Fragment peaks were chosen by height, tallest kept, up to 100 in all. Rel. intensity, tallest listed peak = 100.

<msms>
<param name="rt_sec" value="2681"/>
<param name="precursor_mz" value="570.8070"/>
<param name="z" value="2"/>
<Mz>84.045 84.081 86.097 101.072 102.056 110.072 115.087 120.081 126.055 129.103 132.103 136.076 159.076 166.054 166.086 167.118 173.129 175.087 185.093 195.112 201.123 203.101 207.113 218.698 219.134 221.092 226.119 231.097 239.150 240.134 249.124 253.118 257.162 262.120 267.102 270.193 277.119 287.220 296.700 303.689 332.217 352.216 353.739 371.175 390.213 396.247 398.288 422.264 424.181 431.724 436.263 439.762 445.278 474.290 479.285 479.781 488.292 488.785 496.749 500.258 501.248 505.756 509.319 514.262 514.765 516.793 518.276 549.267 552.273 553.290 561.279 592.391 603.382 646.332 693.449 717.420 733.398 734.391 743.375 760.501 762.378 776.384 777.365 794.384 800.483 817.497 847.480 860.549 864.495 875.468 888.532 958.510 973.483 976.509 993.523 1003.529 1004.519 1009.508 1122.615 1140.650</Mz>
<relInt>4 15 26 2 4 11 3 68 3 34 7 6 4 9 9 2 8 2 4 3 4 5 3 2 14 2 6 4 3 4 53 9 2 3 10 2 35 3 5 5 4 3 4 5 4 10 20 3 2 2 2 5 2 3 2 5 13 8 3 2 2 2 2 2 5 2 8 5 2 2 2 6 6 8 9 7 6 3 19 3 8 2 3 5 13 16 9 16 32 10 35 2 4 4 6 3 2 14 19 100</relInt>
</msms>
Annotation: 132.103 -> y1, 219.134 -> y2, 603.382 -> y5, 717.420 -> y6, 864.495 -> y7, 993.523 -> y8, 277.119 -> b2, 424.181 -> b3, 794.384 -> b6, 1009.508 -> b8, 201.123 -> y2-18, 847.480 -> y7-17, 976.509 -> y8-17, 776.384 -> b6-18, 777.365 -> b6-17, 496.749 -> b8-17^2, 249.124 -> a2, 390.213 -> int. FNK, 518.276 -> int. FNKQ, 84.045 -> immonium E-18, 84.081 -> immonium K-17, 86.097 -> immonium L/I, 101.072 -> immonium Q, 102.056 -> immonium E, 120.081 -> immonium F
Interpretation: FEFNKQKSI [very strong, 99%]
Modified residues: none
Calculated monoisotopic mass: 1139.5975 Da
Bond coverage: 7 of 8
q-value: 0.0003
Observed mass: 1139.599 Da
Probably co-isolated: RLKPPPQASF (2+, m/z 570.83): 166.086 -> y1, 253.118 -> y2, 270.193 -> b2, 398.288 -> b3, 549.267 -> y5, 592.391 -> b5, 743.375 -> y7

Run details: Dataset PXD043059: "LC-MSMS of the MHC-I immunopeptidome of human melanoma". organism=Homo sapiens. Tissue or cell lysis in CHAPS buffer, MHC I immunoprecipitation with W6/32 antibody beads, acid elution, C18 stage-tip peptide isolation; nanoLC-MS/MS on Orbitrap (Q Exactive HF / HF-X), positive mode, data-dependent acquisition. Recorded for this sample: extract: MHC class I immunoprecipitated peptides. Undigested sample; no protease applied.